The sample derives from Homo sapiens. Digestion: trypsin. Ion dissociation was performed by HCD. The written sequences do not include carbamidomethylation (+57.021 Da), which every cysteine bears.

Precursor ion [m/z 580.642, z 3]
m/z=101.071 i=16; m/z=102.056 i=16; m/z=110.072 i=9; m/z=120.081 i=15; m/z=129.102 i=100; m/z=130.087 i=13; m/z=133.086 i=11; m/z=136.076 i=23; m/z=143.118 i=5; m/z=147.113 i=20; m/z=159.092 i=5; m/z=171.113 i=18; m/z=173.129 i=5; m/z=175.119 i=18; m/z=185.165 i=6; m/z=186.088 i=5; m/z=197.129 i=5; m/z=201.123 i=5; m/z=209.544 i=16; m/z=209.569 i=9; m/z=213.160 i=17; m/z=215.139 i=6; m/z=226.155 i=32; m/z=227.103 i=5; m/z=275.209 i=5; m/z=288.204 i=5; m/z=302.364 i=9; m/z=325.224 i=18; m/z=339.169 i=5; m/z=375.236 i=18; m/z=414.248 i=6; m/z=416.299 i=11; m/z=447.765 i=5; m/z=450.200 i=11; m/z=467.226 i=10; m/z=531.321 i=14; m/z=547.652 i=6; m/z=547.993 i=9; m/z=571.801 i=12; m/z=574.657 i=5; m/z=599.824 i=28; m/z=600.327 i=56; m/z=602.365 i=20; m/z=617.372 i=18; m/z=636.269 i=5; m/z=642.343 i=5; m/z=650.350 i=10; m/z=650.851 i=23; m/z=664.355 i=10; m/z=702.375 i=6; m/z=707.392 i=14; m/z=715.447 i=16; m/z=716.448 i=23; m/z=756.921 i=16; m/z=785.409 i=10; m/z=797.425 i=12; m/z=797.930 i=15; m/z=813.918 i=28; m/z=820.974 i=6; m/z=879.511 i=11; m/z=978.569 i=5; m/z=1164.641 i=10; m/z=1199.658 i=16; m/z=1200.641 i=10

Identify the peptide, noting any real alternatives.
LGGGQYGEVYVGVWKK
Est. probability: 99%

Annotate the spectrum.
147.113: y1; 275.209: y2; 617.372: y5; 716.448: y6; 879.511: y7; 978.569: y8; 1164.641: y10; 664.355: y11++; 785.409: y14++; 813.918: y15++; 171.113: b2; 129.102: y1-H2O; 130.087: y1-NH3; 143.118: a2; 414.248: internal VWK; 101.071: immonium Q; 102.056: immonium E; 136.076: immonium Y; 159.092: immonium W